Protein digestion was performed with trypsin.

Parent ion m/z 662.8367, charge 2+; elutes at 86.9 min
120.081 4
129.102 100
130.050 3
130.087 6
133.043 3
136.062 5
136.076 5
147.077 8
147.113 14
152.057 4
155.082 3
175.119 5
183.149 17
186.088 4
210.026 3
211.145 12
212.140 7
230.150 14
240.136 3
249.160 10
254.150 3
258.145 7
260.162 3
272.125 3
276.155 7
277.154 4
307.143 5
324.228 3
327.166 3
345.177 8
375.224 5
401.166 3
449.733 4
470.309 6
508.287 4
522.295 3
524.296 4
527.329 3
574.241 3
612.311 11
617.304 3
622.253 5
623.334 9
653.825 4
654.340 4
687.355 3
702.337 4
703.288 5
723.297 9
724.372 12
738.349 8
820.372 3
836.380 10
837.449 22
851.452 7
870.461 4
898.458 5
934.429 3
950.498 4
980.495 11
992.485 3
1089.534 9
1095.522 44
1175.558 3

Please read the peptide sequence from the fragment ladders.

Precursor at m/z 662.8367 and 2+, hence neutral mass 1323.659 Da.

y series, C-terminal end first, starting from the mass of water plus a proton (19.018):
y1 147.113: +128.095 = K
y2 276.155: +129.042 = E
y3 375.224: +99.069 = V
y4 522.295: +147.071 = F
y5 623.334: +101.039 = T
y7 851.452: +228.118 = perhaps D + L/I, or E + V (order unknown)
y8 980.495: +129.043 = E
y9 1095.522: +115.027 = D
Final y -> MH+: 229.14 = perhaps K + T (order unknown)

b fragments, read from the N-terminus, starting with one proton (1.007):
b2 230.150: +229.143 = perhaps K + T (order unknown)
b3 345.177: +115.027 = D
b? 702.337: +357.160 = unidentified residues

The steps fix [229.143 Da]DE[228.118 Da]TFVEK, where a mass stands for residues that they leave open.

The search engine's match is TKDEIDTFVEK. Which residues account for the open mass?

229.143 = TK (calculated 229.143)
228.118 = ID (calculated 228.111)
The whole peptide comes to 1323.656 Da, against 1323.659 measured.

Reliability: 99%
Peaks accounted for: 120.081 [immonium F], 129.102 [y1-H2O], 130.087 [y1-NH3], 147.113 [y1], 212.140 [b2-H2O], 230.150 [b2], 258.145 [y2-H2O], 276.155 [y2], 327.166 [b3-H2O], 345.177 [b3], 375.224 [y3], 522.295 [y4], 612.311 [y10 2+], 623.334 [y5], 653.825 [prec-H2O 2+], 702.337 [b6], 851.452 [y7], 980.495 [y8], 1095.522 [y9]